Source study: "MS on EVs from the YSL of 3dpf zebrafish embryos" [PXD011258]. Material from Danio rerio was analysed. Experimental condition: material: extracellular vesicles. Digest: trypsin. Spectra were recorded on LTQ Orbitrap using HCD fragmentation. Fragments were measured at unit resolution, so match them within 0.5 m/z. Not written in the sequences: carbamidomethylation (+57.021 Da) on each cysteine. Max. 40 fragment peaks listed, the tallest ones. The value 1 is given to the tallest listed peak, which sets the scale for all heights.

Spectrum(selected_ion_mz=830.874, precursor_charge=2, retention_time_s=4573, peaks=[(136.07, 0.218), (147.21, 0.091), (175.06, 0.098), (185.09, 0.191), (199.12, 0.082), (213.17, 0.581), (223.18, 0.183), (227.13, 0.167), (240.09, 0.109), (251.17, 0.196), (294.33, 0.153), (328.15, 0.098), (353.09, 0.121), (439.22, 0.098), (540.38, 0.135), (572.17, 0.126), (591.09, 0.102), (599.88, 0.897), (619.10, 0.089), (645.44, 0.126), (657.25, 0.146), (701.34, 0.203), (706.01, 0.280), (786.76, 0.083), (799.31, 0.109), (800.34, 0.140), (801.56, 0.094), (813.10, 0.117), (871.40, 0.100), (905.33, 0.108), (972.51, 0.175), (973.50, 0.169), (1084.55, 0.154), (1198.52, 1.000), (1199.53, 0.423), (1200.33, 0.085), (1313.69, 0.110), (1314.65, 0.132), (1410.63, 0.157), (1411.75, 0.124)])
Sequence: YSPDPETAVEYDFK
How sure: confident
Competing matches: none
PTMs: none; Theoretical neutral mass: 1659.7304 Da; Matched intensity: 60%; Bonds covered: 10 of 13; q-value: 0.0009; Species: Danio rerio; Neutral mass: 1659.733 Da; Order not fixed by the main ion series: Y1-S2, P5-E6, Y11-D12
Fragment matches: {"147.21": "y1", "223.18": "a2", "251.17": "b2", "294.33": "y2", "572.17": "y4", "599.88": "y10 2+", "657.25": "y11 2+", "701.34": "y5", "706.01": "y12 2+", "800.34": "y6", "871.40": "y7", "972.51": "y8", "1084.55": "y9-NH3", "1198.52": "y10", "1199.53": "y10 isotope", "1313.69": "y11", "1410.63": "y12", "1411.75": "y12 isotope"}